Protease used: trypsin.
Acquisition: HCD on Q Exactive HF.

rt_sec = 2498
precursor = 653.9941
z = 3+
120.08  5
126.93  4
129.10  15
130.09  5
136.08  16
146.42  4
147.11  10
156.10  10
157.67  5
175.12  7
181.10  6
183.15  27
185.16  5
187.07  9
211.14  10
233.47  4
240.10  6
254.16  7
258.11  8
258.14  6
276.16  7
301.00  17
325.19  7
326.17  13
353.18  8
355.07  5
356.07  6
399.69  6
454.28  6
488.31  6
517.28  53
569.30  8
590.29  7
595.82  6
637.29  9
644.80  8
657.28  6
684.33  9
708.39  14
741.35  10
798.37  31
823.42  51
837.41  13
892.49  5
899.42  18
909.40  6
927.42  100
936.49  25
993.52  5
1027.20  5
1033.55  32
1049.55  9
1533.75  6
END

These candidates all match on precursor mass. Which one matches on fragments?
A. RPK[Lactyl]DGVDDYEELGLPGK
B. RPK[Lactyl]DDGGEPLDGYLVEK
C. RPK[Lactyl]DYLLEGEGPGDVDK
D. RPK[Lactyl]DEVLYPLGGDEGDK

B, that is, RPK[Lactyl]DDGGEPLDGYLVEK. How many b and y ions match? 4 for A, 15 for B, 4 for C and 4 for D.

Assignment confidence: fairly high, 90%
Fragment matches:
- 147.11: y1
- 276.16: y2
- 488.31: y4
- 708.39: y6
- 823.42: y7
- 1033.55: y9
- 517.28: y9 2+
- 254.16: b2
- 454.28: b3
- 569.30: b4
- 684.33: b5
- 741.35: b6
- 798.37: b7
- 399.69: b7 2+
- 927.42: b8
- 129.10: y1-H2O
- 130.09: y1-NH3
- 258.14: y2-H2O
- 909.40: b8-H2O
- 899.42: a8
- 183.15: internal PL-CO
- 187.07: internal GE
- 211.14: internal PL
- 326.17: internal PLD
- 136.08: Imm-Y